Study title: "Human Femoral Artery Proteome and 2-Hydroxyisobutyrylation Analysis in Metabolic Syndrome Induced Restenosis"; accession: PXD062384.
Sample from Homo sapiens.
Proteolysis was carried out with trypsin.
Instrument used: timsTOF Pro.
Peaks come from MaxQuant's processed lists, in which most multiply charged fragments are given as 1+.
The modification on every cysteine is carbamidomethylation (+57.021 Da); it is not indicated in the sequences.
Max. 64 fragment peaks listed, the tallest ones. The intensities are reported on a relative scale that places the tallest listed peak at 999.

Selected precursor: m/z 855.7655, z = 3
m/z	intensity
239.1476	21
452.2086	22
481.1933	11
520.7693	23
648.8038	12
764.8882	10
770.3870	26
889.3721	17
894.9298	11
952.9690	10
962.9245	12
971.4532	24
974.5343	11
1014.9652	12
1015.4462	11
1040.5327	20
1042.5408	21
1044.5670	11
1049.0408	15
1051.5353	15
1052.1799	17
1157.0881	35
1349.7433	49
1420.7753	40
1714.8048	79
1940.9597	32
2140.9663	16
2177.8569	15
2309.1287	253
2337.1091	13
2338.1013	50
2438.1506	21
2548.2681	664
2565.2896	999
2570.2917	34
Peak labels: b2-H2O 239.1476, y9^2+ 520.7693, y9 1040.5327, y12 1349.7433, y13 1420.7753, y17 1940.9597, y21 2309.1287, parent 2565.2896
Rank 1: QKPDGVFQ[Deamidated]EDAPVIHQEMIGGLR
Match probability: 0.85
Other contenders: something unlisted - 0.15
Modifications: deamidation on Q8
Chemical formula: C112H177N31O36S
Calculated mass: 2564.2693 Da
From protein: Complement C3 (C3, P01024)
Neutral mass: 2564.275 Da
Order not shown by the fragments: Q1-K2, P3-V6, F7-D10, P12-I14, H15-R23